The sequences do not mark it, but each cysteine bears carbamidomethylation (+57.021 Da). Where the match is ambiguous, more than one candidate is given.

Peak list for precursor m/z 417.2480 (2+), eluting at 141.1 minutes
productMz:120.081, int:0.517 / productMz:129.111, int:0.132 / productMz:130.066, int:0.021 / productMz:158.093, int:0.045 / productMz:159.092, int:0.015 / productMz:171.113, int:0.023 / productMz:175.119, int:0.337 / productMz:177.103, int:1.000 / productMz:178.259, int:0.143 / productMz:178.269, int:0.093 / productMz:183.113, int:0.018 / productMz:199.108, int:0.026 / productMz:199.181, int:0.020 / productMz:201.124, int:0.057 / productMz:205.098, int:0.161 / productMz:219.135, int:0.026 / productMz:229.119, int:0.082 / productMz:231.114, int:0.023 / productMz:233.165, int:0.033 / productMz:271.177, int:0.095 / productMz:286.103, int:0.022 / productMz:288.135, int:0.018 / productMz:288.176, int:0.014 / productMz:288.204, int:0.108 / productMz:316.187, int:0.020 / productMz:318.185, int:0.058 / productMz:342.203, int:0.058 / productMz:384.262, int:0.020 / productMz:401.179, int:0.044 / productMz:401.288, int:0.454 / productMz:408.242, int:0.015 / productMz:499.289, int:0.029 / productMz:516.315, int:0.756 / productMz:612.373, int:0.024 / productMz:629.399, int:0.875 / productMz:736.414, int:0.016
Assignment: GFLDILR
Confidence in the match: 80%
Also possible: GFLDIIR 15%
The sequence fits with Ile and with Leu.
Measured neutral mass: 832.481 Da
Annotated peaks for the first candidate:
ion	m/z
Imm-F	120.081
y1-NH3	158.093
y1	175.119
a2	177.103
internal LD-CO	201.124
b2	205.098
internal LD	229.119
y2-NH3	271.177
y2	288.204
b3	318.185
internal LDI	342.203
y3-NH3	384.262
y3	401.288
precursor-H2O²⁺	408.242
y4-NH3	499.289
y4	516.315
y5-NH3	612.373
y5	629.399

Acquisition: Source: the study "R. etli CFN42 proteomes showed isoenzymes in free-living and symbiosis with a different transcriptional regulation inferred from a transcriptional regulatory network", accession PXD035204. Sample from Rhizobium etli CFN 42. The digestion used trypsin. Run on LTQ, fragmented with HCD.